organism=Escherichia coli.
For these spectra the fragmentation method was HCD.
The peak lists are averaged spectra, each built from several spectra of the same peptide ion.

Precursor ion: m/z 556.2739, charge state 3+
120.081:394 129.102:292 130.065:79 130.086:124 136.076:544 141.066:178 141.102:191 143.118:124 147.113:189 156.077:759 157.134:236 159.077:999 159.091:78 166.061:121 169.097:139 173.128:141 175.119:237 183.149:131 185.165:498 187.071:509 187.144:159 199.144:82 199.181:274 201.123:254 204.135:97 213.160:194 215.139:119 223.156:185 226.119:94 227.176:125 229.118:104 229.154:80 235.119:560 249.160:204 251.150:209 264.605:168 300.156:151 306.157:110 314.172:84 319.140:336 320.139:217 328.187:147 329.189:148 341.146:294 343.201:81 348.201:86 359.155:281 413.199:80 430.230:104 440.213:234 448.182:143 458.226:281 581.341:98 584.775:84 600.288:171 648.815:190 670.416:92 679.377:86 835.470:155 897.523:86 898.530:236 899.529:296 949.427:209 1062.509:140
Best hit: DALAPHISAETIEYH
Confidence: 99%
PTMs: none
Elemental formula: C74H111N19O25
Calculated monoisotopic mass: 1665.7999 Da
Share of listed intensity explained: 32%
Backbone bonds with an ion: 9 of 14
Protein: Superoxide dismutase [Fe] (sodB, P0AGD3)
Protein's organism: Escherichia coli
Stretches of unproven order: D1-A2, S8-I12
Peaks accounted for:
- y1, 156.077
- y2, 319.140
- y3, 448.182
- y8, 949.427
- y9, 1062.509
- y10++, 600.288
- y11++, 648.815
- b2, 187.071
- b3, 300.156
- a2, 159.077
- APH internal, 306.157
- PHI internal, 348.201
- imm(Y), 136.076